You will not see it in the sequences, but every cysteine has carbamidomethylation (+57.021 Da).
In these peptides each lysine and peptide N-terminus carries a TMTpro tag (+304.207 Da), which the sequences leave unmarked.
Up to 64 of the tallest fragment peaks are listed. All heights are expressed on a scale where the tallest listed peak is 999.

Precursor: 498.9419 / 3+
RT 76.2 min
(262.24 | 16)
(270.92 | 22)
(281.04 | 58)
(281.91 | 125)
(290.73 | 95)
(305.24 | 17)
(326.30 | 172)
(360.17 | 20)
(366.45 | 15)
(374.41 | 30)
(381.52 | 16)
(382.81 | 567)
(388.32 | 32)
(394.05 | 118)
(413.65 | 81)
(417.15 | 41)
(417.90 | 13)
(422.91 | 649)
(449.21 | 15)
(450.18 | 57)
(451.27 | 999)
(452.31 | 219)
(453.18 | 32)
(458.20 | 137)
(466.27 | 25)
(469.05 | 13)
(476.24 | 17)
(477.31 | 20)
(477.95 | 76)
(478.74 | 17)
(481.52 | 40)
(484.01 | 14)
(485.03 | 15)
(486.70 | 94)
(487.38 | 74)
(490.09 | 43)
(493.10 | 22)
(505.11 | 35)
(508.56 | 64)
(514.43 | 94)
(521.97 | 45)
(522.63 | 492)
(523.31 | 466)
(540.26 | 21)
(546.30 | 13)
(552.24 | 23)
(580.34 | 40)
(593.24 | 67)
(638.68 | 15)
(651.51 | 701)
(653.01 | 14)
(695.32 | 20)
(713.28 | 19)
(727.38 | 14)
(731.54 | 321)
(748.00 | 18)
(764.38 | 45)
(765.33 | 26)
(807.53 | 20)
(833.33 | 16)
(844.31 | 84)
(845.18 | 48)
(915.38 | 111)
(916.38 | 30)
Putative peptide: MSQYTEK 85%
Calculated monoisotopic mass: 1493.8045 Da
Intensity explained: 64%
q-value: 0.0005
Neutral mass: 1493.804 Da
Order not fixed by the main ion series: M1-S2, Y4-T5
What each peak is:
451.27 y1
580.34 y2
290.73 y2²⁺
844.31 y4
422.91 y4²⁺
486.70 y5²⁺
523.31 b2
651.51 b3
326.30 b3²⁺
915.38 b5
458.20 b5²⁺
522.63 b6²⁺
413.65 y4-H2O²⁺
452.31 y1 iso1
845.18 y4 iso1
916.38 b5 iso1

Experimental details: The sample is from Mus musculus. Experimental condition: material: liver; mixed channels: liver from 8 mouse strains (129S1/SvImJ, A/J, C57BL/6J, CAST/EiJ, NOD/ShiLtJ, NZO/HlLtJ, PWK/PhJ, WSB/EiJ). enzyme=trypsin. Mass spectrometer Orbitrap Eclipse, fragmentation CID. The fragment scans are low resolution (about ±0.5 m/z).